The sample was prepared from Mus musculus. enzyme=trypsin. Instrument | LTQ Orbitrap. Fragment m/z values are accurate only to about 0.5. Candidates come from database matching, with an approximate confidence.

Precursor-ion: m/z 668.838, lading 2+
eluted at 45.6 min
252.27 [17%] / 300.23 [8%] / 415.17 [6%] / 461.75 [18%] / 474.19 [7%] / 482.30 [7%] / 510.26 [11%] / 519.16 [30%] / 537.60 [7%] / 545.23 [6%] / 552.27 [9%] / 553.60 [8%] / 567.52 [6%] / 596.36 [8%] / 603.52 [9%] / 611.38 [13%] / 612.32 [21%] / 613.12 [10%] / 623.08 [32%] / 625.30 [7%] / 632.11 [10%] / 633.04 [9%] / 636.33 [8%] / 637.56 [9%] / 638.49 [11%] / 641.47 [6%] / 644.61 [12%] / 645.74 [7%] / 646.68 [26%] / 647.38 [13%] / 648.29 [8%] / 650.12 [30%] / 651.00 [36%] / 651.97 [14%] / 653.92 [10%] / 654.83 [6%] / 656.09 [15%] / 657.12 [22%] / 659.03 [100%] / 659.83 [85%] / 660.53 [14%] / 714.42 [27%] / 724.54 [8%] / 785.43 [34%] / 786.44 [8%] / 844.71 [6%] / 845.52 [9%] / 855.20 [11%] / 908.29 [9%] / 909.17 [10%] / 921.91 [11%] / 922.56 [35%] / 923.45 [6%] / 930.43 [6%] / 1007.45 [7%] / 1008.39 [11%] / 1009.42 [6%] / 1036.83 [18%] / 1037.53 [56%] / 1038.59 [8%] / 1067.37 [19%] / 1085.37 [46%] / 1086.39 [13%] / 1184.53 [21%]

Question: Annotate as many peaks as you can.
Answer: 252.27 = y2, 300.23 = b2, 415.17 = b3, 461.75 = y8^2, 482.30 = y4, 519.16 = y9^2, 552.27 = b4, 596.36 = y5-NH3, 612.32 = y10^2, 714.42 = y6, 785.43 = y7, 786.44 = y7 isotope, 922.56 = y8, 923.45 = y8 isotope, 1037.53 = y9, 1038.59 = y9 isotope, 1085.37 = b9, 1086.39 = b9 isotope, 1184.53 = b10

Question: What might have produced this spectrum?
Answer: LWDHATMTEVK[+6.0201] (99%)

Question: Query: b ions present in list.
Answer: b2, b3, b4, b9 and b10.